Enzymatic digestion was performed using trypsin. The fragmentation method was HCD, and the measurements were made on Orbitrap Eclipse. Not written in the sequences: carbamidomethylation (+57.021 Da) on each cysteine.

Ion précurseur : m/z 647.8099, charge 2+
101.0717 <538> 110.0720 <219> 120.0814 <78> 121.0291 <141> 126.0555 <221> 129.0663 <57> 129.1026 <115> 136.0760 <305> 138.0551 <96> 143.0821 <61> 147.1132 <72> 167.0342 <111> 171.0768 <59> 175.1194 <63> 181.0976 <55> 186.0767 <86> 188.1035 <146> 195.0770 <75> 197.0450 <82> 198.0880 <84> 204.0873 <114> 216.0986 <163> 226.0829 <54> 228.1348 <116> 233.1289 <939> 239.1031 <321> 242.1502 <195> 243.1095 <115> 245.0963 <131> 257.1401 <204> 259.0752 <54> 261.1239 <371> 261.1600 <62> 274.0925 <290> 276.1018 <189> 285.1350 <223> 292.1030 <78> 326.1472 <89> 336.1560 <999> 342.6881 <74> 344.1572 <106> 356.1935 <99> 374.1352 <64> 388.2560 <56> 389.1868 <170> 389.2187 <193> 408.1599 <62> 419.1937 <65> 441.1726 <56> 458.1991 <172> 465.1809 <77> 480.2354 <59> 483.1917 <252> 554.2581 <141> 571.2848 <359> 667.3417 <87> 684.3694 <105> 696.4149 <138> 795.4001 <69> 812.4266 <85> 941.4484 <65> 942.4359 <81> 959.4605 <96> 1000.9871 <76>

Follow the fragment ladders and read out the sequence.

The neutral mass calculated from the precursor m/z 647.8099 and charge 2+ is 1293.605 Da.

The y series is read from the C-terminus and starts from water plus a proton (19.018):
y2 239.1031: +220.0853 = perhaps G + Y (order unknown)
y3 336.1560: +97.0529 = P
y4 483.1917: +147.0357 = M(+15.99)
Subtract the last y ion from the whole peptide (MH+): 811.42 = residues not identified by this step

b ions, from the N-terminus, starting at a proton (1.007):
b2 216.0986: +215.0913 = perhaps N + T, or Q + S (order unknown)
b3 344.1572: +128.0586 = Q
b4 458.1991: +114.0419 = N
b5 571.2848: +113.0857 = L/I
b6 684.3694: +113.0846 = L/I
b7 812.4266: +128.0572 = Q
b8 959.4605: +147.0339 = M(+15.99)
Taking water and the last b ion from MH+ leaves 317.14 = residues not identified by this step

Sequence with mass gaps: {215.0913}QNLLQM[+15.9949]P{220.0853}. Read L as L or I.

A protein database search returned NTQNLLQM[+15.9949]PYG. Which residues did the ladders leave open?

NT accounts for the 215.0913 gap (calc. 215.091).
YG accounts for the 220.0853 gap (calc. 220.085).
Whole peptide: calculated 1293.602 Da, measured 1293.605.

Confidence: 99%
Assigned peaks:
101.0717,imm. Q
136.0760,imm. Y
188.1035,a2
198.0880,b2-H2O
216.0986,b2
239.1031,y2
326.1472,b3-H2O
336.1560,y3
344.1572,b3
356.1935,int QNL
389.1868,int LQM[+15.9949]
408.1599,int M[+15.9949]PY
419.1937,y4-CH4SO
441.1726,b4-NH3
458.1991,b4
465.1809,y4-H2O
483.1917,y4
554.2581,b5-NH3
571.2848,b5
667.3417,b6-NH3
684.3694,b6
795.4001,b7-NH3
812.4266,b7
941.4484,b8-H2O
942.4359,b8-NH3
959.4605,b8